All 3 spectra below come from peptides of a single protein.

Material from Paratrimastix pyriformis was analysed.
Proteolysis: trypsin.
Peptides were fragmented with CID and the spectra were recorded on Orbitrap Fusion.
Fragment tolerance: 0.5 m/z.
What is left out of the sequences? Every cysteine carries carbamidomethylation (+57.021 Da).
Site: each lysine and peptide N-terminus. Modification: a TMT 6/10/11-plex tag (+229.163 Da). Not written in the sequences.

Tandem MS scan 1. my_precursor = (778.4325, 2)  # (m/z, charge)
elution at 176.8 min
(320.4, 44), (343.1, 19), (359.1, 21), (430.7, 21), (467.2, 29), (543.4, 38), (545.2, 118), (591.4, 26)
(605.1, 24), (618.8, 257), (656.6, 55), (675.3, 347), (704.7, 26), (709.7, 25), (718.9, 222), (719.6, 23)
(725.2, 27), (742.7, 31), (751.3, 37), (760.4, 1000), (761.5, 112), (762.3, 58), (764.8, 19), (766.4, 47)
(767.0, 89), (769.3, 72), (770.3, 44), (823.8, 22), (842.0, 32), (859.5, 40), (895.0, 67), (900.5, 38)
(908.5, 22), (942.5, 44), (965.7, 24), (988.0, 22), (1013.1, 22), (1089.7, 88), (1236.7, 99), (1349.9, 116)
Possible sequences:
#1 SLLLNGDFFLST - high, 99%
Labelled peaks:
* 320.4 = y3
* 467.2 = y4
* 543.4 = b3
* 656.6 = b4
* 742.7 = a5
* 900.5 = y8
* 942.5 = b7
* 1089.7 = b8
* 1236.7 = b9
* 1349.9 = b10

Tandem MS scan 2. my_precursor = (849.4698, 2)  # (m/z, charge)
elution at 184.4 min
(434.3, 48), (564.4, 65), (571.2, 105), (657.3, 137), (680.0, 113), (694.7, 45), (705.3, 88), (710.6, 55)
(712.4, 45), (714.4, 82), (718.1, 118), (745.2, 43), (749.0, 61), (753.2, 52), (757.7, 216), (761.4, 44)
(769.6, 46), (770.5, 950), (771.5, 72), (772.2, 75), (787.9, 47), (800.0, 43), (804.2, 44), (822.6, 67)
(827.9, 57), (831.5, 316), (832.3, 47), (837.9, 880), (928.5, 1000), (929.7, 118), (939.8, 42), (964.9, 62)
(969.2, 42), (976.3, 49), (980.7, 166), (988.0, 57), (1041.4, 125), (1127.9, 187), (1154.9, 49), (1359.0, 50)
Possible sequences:
#1 SLNLLPIFSGSSSF - high, 99%
Labelled peaks:
* 571.2 = y6
* 657.3 = b4
* 718.1 = y7
* 770.5 = b5
* 771.5 = b5 isotope
* 831.5 = y8
* 928.5 = y9
* 929.7 = y9 isotope
* 980.7 = b7
* 1041.4 = y10
* 1127.9 = b8

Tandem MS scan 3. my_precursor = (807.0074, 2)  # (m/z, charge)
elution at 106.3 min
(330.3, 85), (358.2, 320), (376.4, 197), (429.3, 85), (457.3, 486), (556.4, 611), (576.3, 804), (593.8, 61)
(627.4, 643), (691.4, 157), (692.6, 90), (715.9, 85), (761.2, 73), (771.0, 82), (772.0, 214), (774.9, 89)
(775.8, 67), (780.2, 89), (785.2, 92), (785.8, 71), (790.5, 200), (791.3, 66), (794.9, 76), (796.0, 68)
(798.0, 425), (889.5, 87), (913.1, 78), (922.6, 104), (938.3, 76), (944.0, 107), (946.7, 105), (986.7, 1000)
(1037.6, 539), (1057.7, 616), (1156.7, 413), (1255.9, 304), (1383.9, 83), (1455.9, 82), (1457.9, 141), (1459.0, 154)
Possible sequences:
#1 QVVAPVVDSLK - high, 99%
Labelled peaks:
* 330.3 = a1
* 358.2 = b1
* 376.4 = y1
* 429.3 = a2
* 457.3 = b2
* 556.4 = b3
* 576.3 = y3
* 627.4 = b4
* 691.4 = y4
* 692.6 = y4 isotope
* 790.5 = y5
* 798.0 = precursor-H2O 2+
* 889.5 = y6
* 922.6 = b7
* 986.7 = y7
* 1037.6 = b8
* 1057.7 = y8
* 1156.7 = y9
* 1255.9 = y10

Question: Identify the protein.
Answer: Coatomer subunit beta (PAPYR_2611, A0ABQ8US33).

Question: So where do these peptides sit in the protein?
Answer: QVVAPVVDSLK (120-130), SLNLLPIFSGSSSF (305-318), SLLLNGDFFLST (558-569).

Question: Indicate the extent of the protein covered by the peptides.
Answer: Of 1014 residues, they cover 37 (4%).